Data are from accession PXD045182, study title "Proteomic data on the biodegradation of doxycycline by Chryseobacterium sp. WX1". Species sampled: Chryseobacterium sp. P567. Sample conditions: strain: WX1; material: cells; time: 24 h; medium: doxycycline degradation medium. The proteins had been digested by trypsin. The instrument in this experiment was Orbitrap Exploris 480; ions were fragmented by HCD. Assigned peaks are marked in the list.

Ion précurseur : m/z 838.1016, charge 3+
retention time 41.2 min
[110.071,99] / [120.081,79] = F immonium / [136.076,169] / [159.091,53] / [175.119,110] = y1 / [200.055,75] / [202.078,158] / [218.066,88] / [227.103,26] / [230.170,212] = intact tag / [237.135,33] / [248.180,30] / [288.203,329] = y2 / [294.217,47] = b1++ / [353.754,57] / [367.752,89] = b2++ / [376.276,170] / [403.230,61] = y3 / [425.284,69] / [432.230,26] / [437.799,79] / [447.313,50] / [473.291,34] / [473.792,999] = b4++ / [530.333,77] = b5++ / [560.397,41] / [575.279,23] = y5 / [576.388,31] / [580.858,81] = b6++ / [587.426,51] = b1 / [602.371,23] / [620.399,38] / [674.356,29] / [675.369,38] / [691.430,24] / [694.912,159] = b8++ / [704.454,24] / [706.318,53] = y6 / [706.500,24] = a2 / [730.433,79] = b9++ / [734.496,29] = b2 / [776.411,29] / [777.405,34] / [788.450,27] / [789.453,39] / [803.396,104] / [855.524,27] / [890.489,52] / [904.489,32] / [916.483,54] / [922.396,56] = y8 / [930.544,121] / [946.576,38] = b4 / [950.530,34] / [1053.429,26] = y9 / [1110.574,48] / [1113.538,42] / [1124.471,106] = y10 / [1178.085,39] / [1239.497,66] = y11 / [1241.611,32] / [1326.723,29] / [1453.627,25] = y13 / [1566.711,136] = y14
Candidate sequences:
1. (tmt)-K(tmt)FPN(deam)LTIDAMSEMGDDLR: 99%
Elemental formula: C103[13C]8H180N24[15N]2O35S2; Theoretical neutral mass: 2511.2755 Da; Precursor error: +3.0 ppm; Share of listed intensity explained: 57%; Bond coverage: 14 of 17